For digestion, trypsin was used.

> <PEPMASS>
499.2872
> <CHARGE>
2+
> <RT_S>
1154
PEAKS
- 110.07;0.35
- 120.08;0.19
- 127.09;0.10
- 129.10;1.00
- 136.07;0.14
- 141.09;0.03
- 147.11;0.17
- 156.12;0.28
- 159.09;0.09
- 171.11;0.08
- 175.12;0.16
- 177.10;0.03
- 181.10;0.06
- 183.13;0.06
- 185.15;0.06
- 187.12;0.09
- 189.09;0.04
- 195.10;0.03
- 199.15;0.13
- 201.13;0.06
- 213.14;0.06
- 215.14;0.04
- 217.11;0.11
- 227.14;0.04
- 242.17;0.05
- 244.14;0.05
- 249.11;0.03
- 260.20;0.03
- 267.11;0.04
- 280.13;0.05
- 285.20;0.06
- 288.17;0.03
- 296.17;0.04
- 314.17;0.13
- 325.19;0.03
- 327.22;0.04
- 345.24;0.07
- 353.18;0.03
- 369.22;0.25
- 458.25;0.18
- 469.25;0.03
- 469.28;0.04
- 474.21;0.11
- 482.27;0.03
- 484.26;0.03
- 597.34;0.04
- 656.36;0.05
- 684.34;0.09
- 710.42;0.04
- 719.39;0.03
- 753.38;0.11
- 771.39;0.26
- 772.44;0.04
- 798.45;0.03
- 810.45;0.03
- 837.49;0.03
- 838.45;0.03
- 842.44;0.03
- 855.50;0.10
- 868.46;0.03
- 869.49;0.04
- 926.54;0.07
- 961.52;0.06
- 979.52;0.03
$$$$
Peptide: TSVILDPPR
How sure: 80%
Neutral mass: 996.560 Da
Assigned peaks: 175.12: y1 | 189.09: b2 | 369.22: y3 | 484.26: y4 | 597.34: y5 | 710.42: y6